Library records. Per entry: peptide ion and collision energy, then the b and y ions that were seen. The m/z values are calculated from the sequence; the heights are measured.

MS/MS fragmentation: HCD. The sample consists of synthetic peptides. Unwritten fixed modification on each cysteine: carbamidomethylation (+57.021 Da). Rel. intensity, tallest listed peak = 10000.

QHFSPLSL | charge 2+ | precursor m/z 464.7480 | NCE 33
110.071 : 400 H immonium,
132.102 : 7500 y1,
219.134 : 10000 y2,
250.616 : 300 b4^2+,
266.125 : 2900 b2,
299.143 : 900 b5^2+,
355.685 : 100 b6^2+,
413.193 : 3201 b3,
429.271 : 200 y4,
500.225 : 5000 b4,
597.278 : 1200 b5,
710.362 : 1801 b6,
797.394 : 500 b7

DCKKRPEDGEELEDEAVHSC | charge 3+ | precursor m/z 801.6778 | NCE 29
179.048 : 2610 y1,
266.081 : 3696 y2,
276.065 : 1957 b2,
344.682 : 217 b5^2+,
403.139 : 10000 y3,
457.729 : 1305 b7^2+,
502.208 : 1522 y4,
515.243 : 4348 b8^2+,
532.255 : 435 b4,
543.753 : 435 b9^2+,
573.245 : 1522 y5,
608.275 : 3044 b10^2+,
672.796 : 7393 b11^2+,
688.356 : 1522 b5,
702.288 : 1957 y6,
729.338 : 5435 b12^2+,
793.859 : 5000 b13^2+,
817.315 : 3696 y7,
851.373 : 3479 b14^2+,
915.894 : 2610 b15^2+,
936.389 : 1087 y16^2+,
946.357 : 4131 y8,
951.413 : 6523 b16^2+,
1000.437 : 1740 y17^2+,
1000.947 : 9131 b17^2+,
1029.478 : 1087 b8,
1059.441 : 1957 y9,
1064.484 : 1305 y18^2+,
1069.476 : 1740 b18^2+,
1112.992 : 435 b19^2+,
1188.484 : 435 y10,
1215.542 : 652 b10,
1344.585 : 652 b11,
1374.548 : 870 y12,
1457.669 : 217 b12

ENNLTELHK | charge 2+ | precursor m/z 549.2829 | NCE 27
147.113 : 1842 y1,
244.093 : 2368 b2,
284.172 : 2106 y2,
358.136 : 2106 b3,
397.256 : 1578 y3,
427.740 : 1053 y7^2+,
471.220 : 789 b4,
484.762 : 1842 y8^2+,
526.298 : 2368 y4,
627.346 : 10000 y5,
740.430 : 2632 y6,
854.473 : 3420 y7,
951.453 : 789 b8